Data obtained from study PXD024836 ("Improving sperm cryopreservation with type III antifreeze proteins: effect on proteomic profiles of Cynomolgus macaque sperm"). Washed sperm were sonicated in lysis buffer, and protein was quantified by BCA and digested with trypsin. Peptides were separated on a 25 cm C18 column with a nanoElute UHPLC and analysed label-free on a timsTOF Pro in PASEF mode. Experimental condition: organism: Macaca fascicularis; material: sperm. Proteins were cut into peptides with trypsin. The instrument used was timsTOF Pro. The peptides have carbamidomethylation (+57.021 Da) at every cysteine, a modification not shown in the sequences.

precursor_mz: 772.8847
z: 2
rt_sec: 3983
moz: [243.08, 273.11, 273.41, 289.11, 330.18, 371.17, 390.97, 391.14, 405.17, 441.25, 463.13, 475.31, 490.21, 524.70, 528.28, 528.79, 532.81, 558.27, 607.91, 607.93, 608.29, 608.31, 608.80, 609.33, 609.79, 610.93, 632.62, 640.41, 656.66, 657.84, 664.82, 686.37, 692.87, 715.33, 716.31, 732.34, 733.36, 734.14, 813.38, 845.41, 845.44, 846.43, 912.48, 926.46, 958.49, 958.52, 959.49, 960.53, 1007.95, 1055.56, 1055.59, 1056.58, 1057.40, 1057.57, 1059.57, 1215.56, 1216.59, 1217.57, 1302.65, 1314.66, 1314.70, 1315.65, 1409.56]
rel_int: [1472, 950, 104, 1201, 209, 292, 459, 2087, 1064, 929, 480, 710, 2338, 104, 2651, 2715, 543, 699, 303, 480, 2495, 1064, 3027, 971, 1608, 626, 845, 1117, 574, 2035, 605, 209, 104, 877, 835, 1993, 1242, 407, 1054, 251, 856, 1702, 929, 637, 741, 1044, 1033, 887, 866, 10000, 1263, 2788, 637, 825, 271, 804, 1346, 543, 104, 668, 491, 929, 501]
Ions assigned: 405.17 y3 +DDR, 732.34 y6 +DVI, 845.44 y7 +I, 958.52 y8 +L, 1055.56 y9 +P, 528.28 y9++, 608.31 y10++ +C, 1314.66 y11 +V, 657.84 y11++, 330.18 b3 +MVV, 490.21 b4 +C, 273.11 y2-NH3, 715.33 y6-NH3, 371.17 int(CPL), 528.79 y9++ isotope
Candidate: MVVCPLIDVIDDR
Assignment confidence: 99%
Alternatives: none in contention
PTMs: only the fixed ones
Chemical formula: C66H113N17O21S2
Intensity explained: 40%
Observed mass: 1543.755 Da